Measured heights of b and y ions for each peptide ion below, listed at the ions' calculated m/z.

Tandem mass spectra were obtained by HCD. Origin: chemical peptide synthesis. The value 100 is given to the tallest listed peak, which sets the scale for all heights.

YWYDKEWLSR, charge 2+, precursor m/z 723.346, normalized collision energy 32
1096.54  100.0 [y8]; 933.48  48.0 [y7]; 350.15  46.0 [b2]; 818.45  37.0 [y6]; 641.81  28.0 [y9^2]; 690.36  27.0 [y5]
548.77  24.0 [y8^2]; 561.31  24.0 [y4]; 375.24  10.0 [y3]; 262.15  9.0 [y2]; 175.12  8.0 [y1]; 409.73  7.0 [y6^2]
1282.62  6.0 [y9]; 467.24  5.0 [y7^2]; 885.38  4.0 [b6]; 513.21  2.0 [b3]; 536.23  2.0 [b7^2]

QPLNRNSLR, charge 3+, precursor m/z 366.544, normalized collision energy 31
380.21  100.0 [y6^2]; 436.76  92.0 [y7^2]; 175.12  54.0 [y1]; 485.28  37.0 [y8^2]; 375.24  26.0 [y3]; 489.28  25.0 [y4]
323.19  20.0 [y5^2]; 288.20  14.0 [y2]; 462.26  12.0 [b8^2]; 453.25  6.0 [b4]; 305.18  2.0 [b5^2]

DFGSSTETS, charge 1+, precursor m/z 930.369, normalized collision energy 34
263.10  100.0 [b2]; 320.12  100.0 [b3]; 407.16  60.0 [b4]; 207.10  40.0 [y2]; 106.05  14.0 [y1]; 724.28  14.0 [b7]
336.14  12.0 [y3]; 595.24  12.0 [b6]; 494.19  11.0 [b5]; 668.27  7.0 [y7]; 437.19  6.0 [y4]; 825.33  5.0 [b8]

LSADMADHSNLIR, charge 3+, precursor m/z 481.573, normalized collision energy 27
665.31  100.0 [y12^2]; 621.80  66.0 [y11^2]; 528.77  22.0 [y9^2]; 586.28  21.0 [y10^2]; 201.12  14.0 [b2]; 602.36  8.0 [y5]
463.25  7.0 [y8^2]; 854.45  7.0 [y7]; 925.48  7.0 [y8]; 739.42  6.0 [y6]; 515.33  5.0 [y4]; 175.12  4.0 [y1]
370.21  3.0 [y6^2]; 427.73  3.0 [y7^2]; 288.20  2.0 [y2]; 387.19  1.0 [b4]; 1171.55  1.0 [y10]

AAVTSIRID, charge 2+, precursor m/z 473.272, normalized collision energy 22
704.39  100.0 [y6]; 603.35  47.0 [y5]; 402.23  45.0 [y7^2]; 242.15  35.0 [b3]; 803.46  26.0 [y7]; 143.08  21.0 [b2]
516.31  18.0 [y4]; 343.20  17.0 [b4]; 403.23  13.0 [y3]; 699.41  6.0 [b7]; 247.13  5.0 [y2]; 350.21  4.0 [b7^2]
352.70  4.0 [y6^2]; 430.23  4.0 [b5]; 134.04  3.0 [y1]; 437.75  3.0 [y8^2]; 874.50  3.0 [y8]; 406.75  2.0 [b8^2]
812.50  2.0 [b8]

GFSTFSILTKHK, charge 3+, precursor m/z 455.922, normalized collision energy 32
284.17  100.0 [y2]; 626.40  94.4 [y5]; 205.10  88.9 [b2]; 581.33  83.3 [y10^2]; 826.51  83.3 [y7]; 513.31  77.8 [y4]
487.30  72.2 [y8^2]; 147.11  38.9 [y1]; 739.48  38.9 [y6]; 973.58  33.3 [y8]; 413.76  27.8 [y7^2]; 537.82  27.8 [y9^2]
412.27  22.2 [y3]; 292.13  11.1 [b3]; 313.70  11.1 [y5^2]; 370.24  11.1 [y6^2]

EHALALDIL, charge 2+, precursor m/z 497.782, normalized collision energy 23
750.38  100.0 [b7]; 863.46  36.0 [b8]; 132.10  27.0 [y1]; 245.19  12.0 [y2]; 635.35  9.0 [b6]; 375.69  8.0 [b7^2]
522.27  8.0 [b5]; 432.23  4.0 [b8^2]; 451.23  3.0 [b4]; 267.11  2.0 [b2]; 338.15  2.0 [b3]

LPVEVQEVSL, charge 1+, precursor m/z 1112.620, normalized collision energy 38
439.26  100.0 [b4]; 211.14  48.0 [b2]; 310.21  31.0 [b3]; 538.32  23.0 [b5]; 666.38  12.0 [b6]; 219.13  9.0 [y2]
795.42  7.0 [b7]; 132.10  2.0 [y1]

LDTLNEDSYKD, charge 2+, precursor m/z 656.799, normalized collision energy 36
229.12  100.0 [b2]; 262.14  66.0 [y2]; 870.35  66.0 [y7]; 330.17  45.0 [b3]; 512.24  31.0 [y4]; 627.26  31.0 [y5]
1084.48  29.0 [y9]; 983.43  23.0 [y8]; 756.30  22.0 [y6]; 425.20  21.0 [y3]; 1199.51  20.0 [y10]; 134.04  3.0 [y1]

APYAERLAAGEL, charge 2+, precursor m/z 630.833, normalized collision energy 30
595.31  100.0 [y11^2]; 929.51  86.0 [y9]; 1092.57  84.0 [y10]; 169.10  63.0 [b2]; 872.46  50.0 [b8]; 565.29  38.0 [b11^2]
858.47  37.0 [y8]; 132.10  36.0 [y1]; 943.50  36.0 [b9]; 332.16  35.0 [b3]; 1129.56  34.0 [b11]; 1000.52  29.0 [b10]
436.73  25.0 [b8^2]; 801.43  22.0 [b7]; 472.25  16.0 [b9^2]; 729.43  16.0 [y7]; 389.20  14.0 [y4]; 688.34  14.0 [b6]
318.17  13.0 [y3]; 403.20  12.0 [b4]; 500.76  12.0 [b10^2]; 465.26  10.0 [y9^2]; 1189.62  8.0 [y11]; 261.14  3.0 [y2]
460.24  3.0 [y5]; 532.24  3.0 [b5]; 546.79  3.0 [y10^2]

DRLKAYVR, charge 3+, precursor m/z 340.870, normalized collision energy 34
272.14  100.0 [b2]; 437.25  98.0 [y3]; 274.19  78.0 [y2]; 508.29  75.0 [y4]; 175.12  72.0 [y1]; 513.31  29.0 [b4]
292.68  28.0 [b5^2]; 385.22  24.0 [b3]; 257.16  20.0 [b4^2]; 219.13  6.0 [y3^2]; 584.35  4.0 [b5]; 636.38  3.0 [y5]
254.65  2.0 [y4^2]; 318.70  2.0 [y5^2]; 453.29  2.0 [y7^2]; 374.21  1.0 [b6^2]